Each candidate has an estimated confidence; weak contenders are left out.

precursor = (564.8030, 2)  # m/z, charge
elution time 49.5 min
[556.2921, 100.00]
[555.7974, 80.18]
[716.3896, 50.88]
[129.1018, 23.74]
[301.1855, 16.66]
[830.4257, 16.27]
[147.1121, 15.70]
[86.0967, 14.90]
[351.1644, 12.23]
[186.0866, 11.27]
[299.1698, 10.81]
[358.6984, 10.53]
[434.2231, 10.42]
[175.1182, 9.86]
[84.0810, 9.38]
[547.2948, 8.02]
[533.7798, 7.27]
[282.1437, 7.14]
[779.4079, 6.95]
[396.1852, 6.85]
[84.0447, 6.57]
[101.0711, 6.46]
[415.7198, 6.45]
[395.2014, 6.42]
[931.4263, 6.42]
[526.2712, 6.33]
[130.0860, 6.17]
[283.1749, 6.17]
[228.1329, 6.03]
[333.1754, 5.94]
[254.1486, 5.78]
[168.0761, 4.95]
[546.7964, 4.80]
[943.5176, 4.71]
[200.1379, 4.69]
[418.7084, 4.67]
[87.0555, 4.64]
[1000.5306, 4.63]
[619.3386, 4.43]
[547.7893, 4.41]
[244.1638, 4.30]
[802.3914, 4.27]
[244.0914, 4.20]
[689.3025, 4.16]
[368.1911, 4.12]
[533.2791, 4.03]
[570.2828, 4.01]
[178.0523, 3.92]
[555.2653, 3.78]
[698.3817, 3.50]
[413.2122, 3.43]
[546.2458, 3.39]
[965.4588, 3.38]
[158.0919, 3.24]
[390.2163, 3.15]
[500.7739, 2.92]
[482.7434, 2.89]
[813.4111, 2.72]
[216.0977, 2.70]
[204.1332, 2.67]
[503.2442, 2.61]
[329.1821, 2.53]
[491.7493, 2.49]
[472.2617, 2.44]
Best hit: QGLNPK[+57.0215]TGEK - 90%
Mods: carbamidomethylation on K6; Molecular formula: C47H81N15O17; Calculated mass: 1127.5935 Da; Precursor error: -1.8 ppm; Bonds covered: 8 of 9; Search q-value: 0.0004; Precursor neutral mass: 1127.591 Da; Residues the ladder does not order: G8-E9
Peak assignments:
| m/z | ion |
|---|---|
| 84.0447 | immonium E-H2O |
| 84.0810 | immonium K-NH3 |
| 86.0967 | immonium L/I |
| 87.0555 | immonium N |
| 101.0711 | a1 |
| 129.1018 | y1-H2O |
| 130.0860 | y1-NH3 |
| 147.1121 | y1 |
| 158.0919 | a2 |
| 168.0761 | b2-H2O |
| 186.0866 | b2 |
| 200.1379 | internal LN-CO |
| 228.1329 | internal LN |
| 282.1437 | b3-NH3 |
| 283.1749 | internal PK[+57.0215] |
| 299.1698 | b3 |
| 333.1754 | y3 |
| 358.6984 | y6²⁺ |
| 395.2014 | b4-H2O |
| 396.1852 | b4-NH3 |
| 413.2122 | b4 |
| 415.7198 | y7²⁺ |
| 434.2231 | y4 |
| 472.2617 | y8²⁺ |
| 482.7434 | b9-H2O²⁺ |
| 491.7493 | b9²⁺ |
| 500.7739 | y9²⁺ |
| 555.7974 | parent-H2O²⁺ |
| 556.2921 | parent-NH3²⁺ |
| 570.2828 | internal PK[+57.0215]TGE |
| 619.3386 | y5 |
| 698.3817 | y6-H2O |
| 716.3896 | y6 |
| 779.4079 | b7-NH3 |
| 813.4111 | y7-NH3 |
| 830.4257 | y7 |
| 943.5176 | y8 |
| 965.4588 | b9-NH3 |
| 1000.5306 | y9 |

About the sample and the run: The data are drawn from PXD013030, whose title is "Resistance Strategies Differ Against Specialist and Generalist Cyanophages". Recorded for this sample: organism: Synechococcus; treatment: cyanophage infection. The sample was digested using trypsin. The instrument in this experiment was Q Exactive; ions were fragmented by HCD.